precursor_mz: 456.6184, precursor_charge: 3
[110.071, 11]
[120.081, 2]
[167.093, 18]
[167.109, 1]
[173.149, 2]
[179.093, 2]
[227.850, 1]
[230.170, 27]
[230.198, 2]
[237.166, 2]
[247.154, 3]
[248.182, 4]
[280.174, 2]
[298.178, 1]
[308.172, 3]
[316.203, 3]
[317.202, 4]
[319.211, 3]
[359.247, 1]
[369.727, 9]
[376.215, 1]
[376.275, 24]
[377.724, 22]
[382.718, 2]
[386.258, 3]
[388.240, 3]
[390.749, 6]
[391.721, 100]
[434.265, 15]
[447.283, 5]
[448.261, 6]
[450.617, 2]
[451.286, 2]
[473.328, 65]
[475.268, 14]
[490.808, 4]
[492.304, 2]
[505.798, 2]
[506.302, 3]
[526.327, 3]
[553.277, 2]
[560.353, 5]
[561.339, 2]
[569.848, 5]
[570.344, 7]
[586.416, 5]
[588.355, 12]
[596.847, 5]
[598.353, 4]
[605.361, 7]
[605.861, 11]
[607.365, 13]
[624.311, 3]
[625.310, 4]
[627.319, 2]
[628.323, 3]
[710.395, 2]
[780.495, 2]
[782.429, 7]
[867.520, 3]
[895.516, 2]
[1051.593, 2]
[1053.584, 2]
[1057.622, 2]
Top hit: (tmt)-SASLH(cam)LPK(tmt) [90%]
Elemental formula: C56[13C]8H108N14[15N]2O16
Calculated mass: 1366.8338 Da
Mass error: -0.3 ppm
Source protein: Alpha-1-antitrypsin (SERPINA1, P01009)
Position in protein: 307-314
Taxon: Homo sapiens
Residues whose order the peaks leave open: none
Peak assignments:
110.071 H immonium
230.170 intact tag
237.166 y2^2
280.174 internal LH(cam)-28
308.172 internal LH(cam)
317.202 b1
359.247 y1-17
376.275 y1
382.718 b5-18^2
388.240 b2
390.749 y4^2
391.721 b5^2
447.283 a3
448.261 b6^2
450.617 p-18^3
473.328 y2
475.268 b3
490.808 y6^2
526.327 y7^2
570.344 b4-18
586.416 y3
588.355 b4
780.495 y4
782.429 b5
867.520 a6
895.516 b6

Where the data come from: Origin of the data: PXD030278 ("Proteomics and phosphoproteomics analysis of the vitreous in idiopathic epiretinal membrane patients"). Sampled organism(s): Homo sapiens. The sample: material: vitreous humor. The digestion used trypsin. The measurements used Orbitrap Exploris 480 as the mass spectrometer and HCD for fragmentation.